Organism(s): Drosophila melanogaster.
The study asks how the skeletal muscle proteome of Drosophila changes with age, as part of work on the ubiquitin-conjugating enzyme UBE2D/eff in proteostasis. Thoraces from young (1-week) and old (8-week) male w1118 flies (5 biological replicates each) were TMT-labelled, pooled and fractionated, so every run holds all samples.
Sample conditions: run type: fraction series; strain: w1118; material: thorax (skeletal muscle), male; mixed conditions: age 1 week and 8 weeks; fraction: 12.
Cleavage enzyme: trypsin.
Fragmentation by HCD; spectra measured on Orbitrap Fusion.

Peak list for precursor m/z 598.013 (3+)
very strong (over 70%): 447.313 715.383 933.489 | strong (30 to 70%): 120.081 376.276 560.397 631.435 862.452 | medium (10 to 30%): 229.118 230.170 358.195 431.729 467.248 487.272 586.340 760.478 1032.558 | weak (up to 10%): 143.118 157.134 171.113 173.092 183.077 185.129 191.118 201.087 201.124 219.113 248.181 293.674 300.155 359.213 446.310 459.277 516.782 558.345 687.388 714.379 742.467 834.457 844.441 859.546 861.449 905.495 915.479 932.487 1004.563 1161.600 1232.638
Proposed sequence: (+229.16)-EQVEFAVEAIAK(+229.16)
Confidence: firm
Modifications: a TMT 6/10/11-plex tag on the N-terminus and a TMT 6/10/11-plex tag on K12
Formula: C76[13C]8H136N16[15N]2O24
Calculated mass: 1791.0184 Da
Share of listed intensity explained: 91%
Bond coverage: 11 of 11
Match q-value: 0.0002
Precursor neutral mass: 1791.017 Da
Residues whose order the peaks leave open: none
Labelled peaks: y2 = 447.313 | b4 = 715.383 | b6 = 933.489 | b5 = 862.452 | y1 = 376.276 | y3 = 560.397 | y4 = 631.435 | imm F = 120.081 | y5 = 760.478 | b3 = 586.340 | b2 = 487.272 | intact tag = 230.170 | b7 = 1032.558 | internal VE = 229.118 | b8 = 1161.600 | a5 = 834.457 | internal AVE = 300.155 | a6 = 905.495 | y5-H2O = 742.467 | internal AI-CO = 157.134 | y6 = 859.546 | a4 = 687.388 | b9 = 1232.638 | a3 = 558.345 | b1 = 359.213 | internal AV = 171.113 | internal EA = 201.087 | internal VE-CO = 201.124 | internal AV-CO = 143.118 | internal FA = 219.113 | b6-H2O = 915.479 | internal AI = 185.129 | internal EA-CO = 173.092 | b5-H2O = 844.441 | a7 = 1004.563 | internal FA-CO = 191.118 | internal EA-H2O = 183.077 | a2 = 459.277